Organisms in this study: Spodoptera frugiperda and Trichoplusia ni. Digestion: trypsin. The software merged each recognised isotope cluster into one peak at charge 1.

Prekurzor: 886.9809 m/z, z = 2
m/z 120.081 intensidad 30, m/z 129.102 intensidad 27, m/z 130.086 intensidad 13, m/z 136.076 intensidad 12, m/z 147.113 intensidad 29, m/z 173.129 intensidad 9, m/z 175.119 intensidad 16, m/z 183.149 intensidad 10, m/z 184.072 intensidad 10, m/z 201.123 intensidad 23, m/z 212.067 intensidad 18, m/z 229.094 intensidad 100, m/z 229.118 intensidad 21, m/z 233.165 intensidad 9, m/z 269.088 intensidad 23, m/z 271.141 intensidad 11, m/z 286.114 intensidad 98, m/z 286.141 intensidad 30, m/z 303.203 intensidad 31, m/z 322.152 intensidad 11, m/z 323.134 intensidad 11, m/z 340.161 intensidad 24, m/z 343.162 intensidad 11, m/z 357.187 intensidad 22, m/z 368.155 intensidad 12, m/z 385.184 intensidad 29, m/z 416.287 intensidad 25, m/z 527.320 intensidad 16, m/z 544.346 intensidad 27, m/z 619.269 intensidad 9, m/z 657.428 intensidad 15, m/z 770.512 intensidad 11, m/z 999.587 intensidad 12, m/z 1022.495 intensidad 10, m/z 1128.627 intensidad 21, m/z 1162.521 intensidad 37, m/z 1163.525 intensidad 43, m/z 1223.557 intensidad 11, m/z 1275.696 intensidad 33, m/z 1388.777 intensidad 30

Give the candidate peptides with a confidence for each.
NNGVLFENDLIQIGVK - 99%

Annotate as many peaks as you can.
147.11 y(1)
303.20 y(3)
416.29 y(4)
544.35 y(5)
657.43 y(6)
770.51 y(7)
999.59 y(9)
1128.63 y(10)
1275.70 y(11)
1388.78 y(12)
229.09 b(2)
286.11 b(3)
385.18 b(4)
129.10 y(1)-18
130.09 y(1)-17
527.32 y(5)-17
212.07 b(2)-17
269.09 b(3)-17
368.16 b(4)-17
357.19 a(4)
201.12 internal DL-28
229.12 internal DL
271.14 internal NGV
343.16 internal NDL
120.08 F immonium

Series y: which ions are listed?
y1, y3, y4, y5, y6, y7, y9, y10, y11 and y12.

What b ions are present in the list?
b2, b3 and b4.